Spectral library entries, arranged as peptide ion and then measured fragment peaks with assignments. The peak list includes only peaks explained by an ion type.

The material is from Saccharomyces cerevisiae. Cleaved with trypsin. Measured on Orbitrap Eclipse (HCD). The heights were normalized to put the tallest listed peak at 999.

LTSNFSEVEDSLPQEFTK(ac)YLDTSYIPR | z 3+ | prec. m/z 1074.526
175.119, 206 [y1]
215.140, 52 [b2]
226.120, 287 [int. PQ]
255.146, 97 [y2-NH3]
272.173, 999 [y2]
349.152, 40 [int. SNF]
355.162, 388 [int. PQE]
385.257, 230 [y3]
398.204, 43 [b4-H2O]
435.225, 58 [int. TK(ac)Y]
502.231, 164 [int. PQEF]
548.320, 117 [y4]
563.284, 99 [b5]
603.282, 45 [int. PQEFT]
635.352, 220 [y5]
736.401, 496 [y6]
761.349, 54 [b7-H2O]
773.384, 101 [int. PQEFTK(ac)]
779.359, 88 [b7]
833.413, 53 [y7-H2O]
851.427, 578 [y7]
860.413, 56 [b8-H2O]
861.408, 57 [b8-NH3]
878.427, 92 [b8]
941.473, 47 [y15-H2O^2+]
950.480, 109 [y15^2+]
964.511, 534 [y8]
989.459, 41 [b9-H2O]
1007.469, 52 [b9]
1122.499, 55 [b10]
1127.574, 758 [y9]
1191.519, 110 [b11-H2O]
1209.530, 53 [b11]
1210.531, 54 [b11 iso1]
1297.681, 265 [y10]
1304.602, 91 [b12-H2O]
1322.616, 84 [b12]
1398.728, 312 [y11]
1545.799, 211 [y12]
1656.829, 51 [y13-H2O]
1674.839, 174 [y13]
1802.905, 42 [y14]
1899.953, 156 [y15]
Conf.: 99%

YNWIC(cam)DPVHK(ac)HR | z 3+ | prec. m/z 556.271
159.092, 321 [imm. W]
175.120, 323 [y1]
250.120, 105 [a2]
261.088, 212 [b2-NH3]
278.115, 439 [b2]
310.176, 216 [y4^2+]
312.179, 181 [y2]
408.237, 850 [y6^2+]
447.168, 95 [b3-NH3]
465.750, 144 [y7^2+]
482.285, 306 [y3]
537.254, 133 [y8-NH3^2+]
545.766, 788 [y8^2+]
602.309, 604 [y9^2+]
619.344, 547 [y4]
686.835, 193 [y10-NH3^2+]
695.348, 396 [y10^2+]
718.412, 109 [y5]
743.858, 103 [y11-NH3^2+]
752.369, 127 [y11^2+]
752.871, 132 [y11^2+ iso1]
815.466, 999 [y6]
930.489, 313 [y7]
1090.523, 486 [y8]
1203.608, 94 [y9]
Conf.: 99%